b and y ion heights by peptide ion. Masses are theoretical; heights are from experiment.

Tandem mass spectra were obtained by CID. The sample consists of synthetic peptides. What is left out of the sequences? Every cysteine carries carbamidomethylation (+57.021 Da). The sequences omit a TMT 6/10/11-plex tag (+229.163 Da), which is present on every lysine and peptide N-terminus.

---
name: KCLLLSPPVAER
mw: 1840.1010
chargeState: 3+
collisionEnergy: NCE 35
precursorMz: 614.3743
msms:
- [1254.69, 2, "y11"]
- [1173.74, 13, "b6"]
- [1094.66, 3, "y10"]
- [1086.71, 7, "b5"]
- [981.57, 16, "y9"]
- [973.63, 4, "b4"]
- [868.49, 31, "y8"]
- [860.54, 2, "b3"]
- [834.00, 42, "b11^2"]
- [769.48, 19, "b10^2"]
- [755.40, 44, "y7"]
- [733.96, 16, "b9^2"]
- [684.43, 2, "b8^2"]
- [668.37, 47, "y6"]
- [635.90, 4, "b7^2"]
- [627.85, 2, "y11^2"]
- [587.43, 66, "b1"]
- [571.32, 17, "y5"]
- [543.86, 98, "b5^2"]
- [487.32, 100, "b4^2"]
- [474.27, 4, "y4"]
- [430.78, 60, "b3^2"]
- [375.20, 2, "y3"]
- [374.23, 17, "b2^2"]
- [334.69, 9, "y6^2"]
- [294.22, 7, "b1^2"]
- [286.16, 2, "y5^2"]
- [175.12, 2, "y1"]

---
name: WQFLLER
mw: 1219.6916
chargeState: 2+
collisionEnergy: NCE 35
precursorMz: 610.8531
msms:
- [1046.59, 95, "b6"]
- [917.54, 78, "b5"]
- [805.46, 100, "y6"]
- [804.46, 96, "b4"]
- [691.38, 57, "b3"]
- [677.40, 26, "y5"]
- [544.31, 41, "b2"]
- [530.33, 11, "y4"]
- [417.25, 13, "y3"]
- [416.25, 30, "b1"]
- [403.23, 2, "y6^2"]
- [304.16, 4, "y2"]
- [175.12, 15, "y1"]

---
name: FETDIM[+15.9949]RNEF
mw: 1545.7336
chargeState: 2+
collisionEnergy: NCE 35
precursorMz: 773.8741
msms:
- [1170.51, 5, "y9"]
- [1041.47, 11, "y8"]
- [982.48, 5, "b6"]
- [940.42, 2, "y7"]
- [835.44, 11, "b5"]
- [825.39, 52, "y6"]
- [722.36, 100, "b4"]
- [712.31, 4, "y5"]
- [691.33, 65, "b9^2"]
- [626.81, 12, "b8^2"]
- [607.33, 7, "b3"]
- [585.76, 1, "y9^2"]
- [569.79, 12, "b7^2"]
- [565.27, 5, "y4"]
- [506.28, 13, "b2"]
- [377.24, 6, "b1"]

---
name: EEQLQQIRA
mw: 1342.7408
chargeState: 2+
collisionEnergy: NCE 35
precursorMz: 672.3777
msms:
- [1098.60, 20, "b7"]
- [985.52, 84, "b6"]
- [857.46, 62, "b5"]
- [856.50, 46, "y7"]
- [729.40, 41, "b4"]
- [728.44, 20, "y6"]
- [627.85, 100, "b8^2"]
- [616.31, 66, "b3"]
- [615.36, 27, "y5"]
- [488.26, 41, "b2"]
- [487.30, 19, "y4"]
- [359.21, 22, "b1"]
- [246.16, 6, "y2"]

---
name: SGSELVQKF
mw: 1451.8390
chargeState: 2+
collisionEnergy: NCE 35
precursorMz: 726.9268
msms:
- [1136.65, 22, "y8"]
- [1079.63, 9, "y7"]
- [992.60, 11, "y6"]
- [930.51, 30, "b7"]
- [863.56, 40, "y5"]
- [802.45, 47, "b6"]
- [750.47, 31, "y4"]
- [703.38, 53, "b5"]
- [651.40, 45, "y3"]
- [644.39, 100, "b8^2"]
- [590.30, 46, "b4"]
- [523.34, 29, "y2"]
- [461.26, 9, "b3"]
- [374.22, 4, "b2"]
- [317.20, 7, "b1"]

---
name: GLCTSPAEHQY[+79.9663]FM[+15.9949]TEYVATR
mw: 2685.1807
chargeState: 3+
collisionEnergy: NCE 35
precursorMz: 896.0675
msms:
- [1641.68, 1, "y12"]
- [1553.67, 2, "b11"]
- [1504.62, 3, "y11"]
- [1376.56, 24, "y10"]
- [1310.64, 4, "b10"]
- [1256.54, 21, "b19^2"]
- [1206.02, 17, "b18^2"]
- [1200.51, 15, "y19^2"]
- [1182.58, 39, "b9"]
- [1170.50, 39, "b17^2"]
- [1133.53, 29, "y9"]
- [1120.97, 29, "b16^2"]
- [1063.95, 9, "y17^2"]
- [1045.52, 99, "b8"]
- [1039.43, 25, "b15^2"]
- [1013.42, 13, "y16^2"]
- [986.46, 18, "y8"]
- [974.91, 8, "b14^2"]
- [969.91, 43, "y15^2"]
- [924.39, 30, "b13^2"]
- [921.38, 17, "y14^2"]
- [916.48, 36, "b7"]
- [885.86, 13, "y13^2"]
- [850.87, 62, "b12^2"]
- [845.44, 28, "b6"]
- [839.43, 53, "y7"]
- [821.34, 67, "y12^2"]
- [777.34, 89, "b11^2"]
- [752.81, 16, "y11^2"]
- [748.39, 66, "b5"]
- [738.38, 26, "y6"]
- [688.78, 15, "y10^2"]
- [661.35, 26, "b4"]
- [655.82, 100, "b10^2"]
- [609.34, 39, "y5"]
- [591.79, 46, "b9^2"]
- [567.27, 7, "y9^2"]
- [560.31, 12, "b3"]
- [446.27, 14, "y4"]
- [420.22, 1, "y7^2"]
- [400.28, 8, "b2"]
- [347.20, 15, "y3"]
- [287.19, 4, "b1"]
- [276.17, 4, "y2"]

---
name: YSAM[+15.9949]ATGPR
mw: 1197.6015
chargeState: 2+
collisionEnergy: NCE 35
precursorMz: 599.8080
msms:
- [870.42, 33, "b6"]
- [806.38, 100, "y8"]
- [501.28, 33, "y5"]
- [393.23, 33, "b1"]

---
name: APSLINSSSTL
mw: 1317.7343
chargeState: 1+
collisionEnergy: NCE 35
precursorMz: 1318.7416
msms:
- [1187.65, 70, "b10"]
- [1086.60, 56, "b9"]
- [1018.54, 100, "y10"]
- [999.57, 49, "b8"]
- [912.54, 46, "b7"]
- [834.46, 5, "y8"]
- [825.50, 61, "b6"]
- [721.37, 4, "y7"]
- [711.46, 82, "b5"]
- [608.29, 4, "y6"]
- [598.38, 58, "b4"]
- [485.29, 15, "b3"]
- [398.26, 1, "b2"]

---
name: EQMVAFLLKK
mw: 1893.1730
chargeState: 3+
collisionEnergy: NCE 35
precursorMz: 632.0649
msms:
- [1276.88, 3, "y7"]
- [1177.81, 12, "y6"]
- [1161.65, 12, "b8"]
- [1106.77, 12, "y5"]
- [1048.57, 20, "b7"]
- [959.70, 17, "y4"]
- [935.49, 33, "b6"]
- [846.62, 38, "y3"]
- [788.42, 49, "b5"]
- [768.49, 83, "y9^2"]
- [759.96, 100, "b9^2"]
- [733.53, 42, "y2"]
- [717.38, 36, "b4"]
- [704.46, 36, "y8^2"]
- [638.94, 20, "y7^2"]
- [618.31, 34, "b3"]
- [589.41, 53, "y6^2"]
- [553.89, 25, "y5^2"]
- [487.27, 29, "b2"]
- [480.35, 36, "y4^2"]
- [423.81, 33, "y3^2"]
- [376.28, 53, "y1"]
- [367.27, 17, "y2^2"]
- [359.21, 34, "b1"]
- [188.64, 2, "y1^2"]

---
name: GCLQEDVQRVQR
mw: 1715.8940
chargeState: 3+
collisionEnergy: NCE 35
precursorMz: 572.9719
msms:
- [1031.50, 2, "b7"]
- [932.43, 35, "b6"]
- [817.41, 11, "b5"]
- [785.47, 2, "y6"]
- [771.90, 23, "b11^2"]
- [707.87, 11, "b10^2"]
- [688.36, 10, "b4"]
- [658.33, 8, "b9^2"]
- [635.85, 4, "y10^2"]
- [560.31, 9, "b3"]
- [515.28, 2, "y8^2"]
- [450.75, 30, "y7^2"]
- [447.22, 13, "b2"]
- [402.25, 7, "y3"]
- [393.24, 100, "y6^2"]
- [343.71, 1, "y5^2"]
- [303.18, 2, "y2"]
- [287.19, 1, "b1"]
- [175.12, 4, "y1"]

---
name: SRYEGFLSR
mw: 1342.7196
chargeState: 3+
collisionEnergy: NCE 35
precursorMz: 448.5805
msms:
- [969.50, 1, "b6"]
- [871.43, 5, "y7"]
- [708.37, 7, "y6"]
- [636.37, 1, "b3"]
- [585.31, 100, "b8^2"]
- [579.32, 81, "y5"]
- [541.80, 36, "b7^2"]
- [522.30, 22, "y4"]
- [514.27, 7, "y8^2"]
- [485.25, 28, "b6^2"]
- [473.30, 9, "b2"]
- [436.22, 13, "y7^2"]
- [411.72, 12, "b5^2"]
- [383.21, 79, "b4^2"]
- [375.24, 43, "y3"]
- [318.69, 9, "b3^2"]
- [317.20, 3, "b1"]
- [290.17, 2, "y5^2"]
- [262.15, 17, "y2"]
- [261.66, 3, "y4^2"]
- [237.16, 26, "b2^2"]
- [188.12, 2, "y3^2"]
- [175.12, 24, "y1"]
- [131.58, 2, "y2^2"]